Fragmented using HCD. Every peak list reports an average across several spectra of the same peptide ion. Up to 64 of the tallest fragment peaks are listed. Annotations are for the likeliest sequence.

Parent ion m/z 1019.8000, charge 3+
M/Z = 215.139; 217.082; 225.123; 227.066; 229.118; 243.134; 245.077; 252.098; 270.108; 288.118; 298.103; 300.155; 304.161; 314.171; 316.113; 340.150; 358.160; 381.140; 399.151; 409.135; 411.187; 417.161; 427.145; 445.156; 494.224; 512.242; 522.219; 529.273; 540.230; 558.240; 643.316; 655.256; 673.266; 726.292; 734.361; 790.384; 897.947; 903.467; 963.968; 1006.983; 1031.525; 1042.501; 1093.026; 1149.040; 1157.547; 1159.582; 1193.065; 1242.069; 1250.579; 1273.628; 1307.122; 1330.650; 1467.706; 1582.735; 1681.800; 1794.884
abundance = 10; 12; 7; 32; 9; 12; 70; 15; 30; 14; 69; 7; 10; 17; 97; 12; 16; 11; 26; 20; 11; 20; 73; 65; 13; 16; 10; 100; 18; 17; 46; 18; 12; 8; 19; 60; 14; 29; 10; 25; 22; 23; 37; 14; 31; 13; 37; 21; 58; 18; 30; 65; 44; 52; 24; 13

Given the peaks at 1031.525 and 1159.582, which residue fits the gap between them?
A difference of 128.057 is observed; it matches glutamine (Q), residue mass 128.059.

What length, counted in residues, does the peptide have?
27 residues long.

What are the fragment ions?
304.161 -> y2 +ER, 529.273 -> y4 +PQ, 643.316 -> y5 +N, 790.384 -> y6 +F, 903.467 -> y7 +I, 1031.525 -> y8 +Q, 1159.582 -> y9 +Q, 1273.628 -> y10 +N, 1330.650 -> y11 +G, 1467.706 -> y12 +H, 734.361 -> y12 2+, 1582.735 -> y13 +D, 1681.800 -> y14 +V, 1794.884 -> y15 +L, 897.947 -> y15 2+, 1006.983 -> y17 2+ +SM, 1042.501 -> y18 2+ +A, 1093.026 -> y19 2+ +T, 1157.547 -> y20 2+ +E, 1193.065 -> y21 2+ +A, 1250.579 -> y22 2+ +D, 1307.122 -> y23 2+ +L, 245.077 -> b2 +ED, 316.113 -> b3 +A, 445.156 -> b4 +E, 558.240 -> b5 +L, 673.266 -> b6 +D, 512.242 -> y4-NH3, 1149.040 -> y20-NH3 2+, 1242.069 -> y22-NH3 2+, 227.066 -> b2-H2O, 298.103 -> b3-H2O, 427.145 -> b4-H2O, 540.230 -> b5-H2O, 655.256 -> b6-H2O, 726.292 -> b7-H2O, 217.082 -> a2, 288.118 -> a3, 417.161 -> a4, 215.139 -> internal EL-CO, 225.123 -> internal EL-H2O, 229.118 -> internal LD, 243.134 -> internal EL, 300.155 -> internal LDA, 314.171 -> internal AEL, 340.150 -> internal ELD-H2O, 358.160 -> internal ELD

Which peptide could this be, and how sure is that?
  EDAELDAETASMLVDHGNQQIFNPQER (prob. 0.99)

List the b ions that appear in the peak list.
b2, b3, b4, b5 and b6.

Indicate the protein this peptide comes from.
UPF0053 protein YegH (yegH, P76389), residues 262 to 288.

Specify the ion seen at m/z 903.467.
m/z 903.467 is y7: the last 7 residues (IFNPQER), charge 1+.

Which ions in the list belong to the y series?
y2, y4, y5, y6, y7, y8, y9, y10, y11, y12, y13, y14, y15, y17, y18, y19, y20, y21, y22 and y23.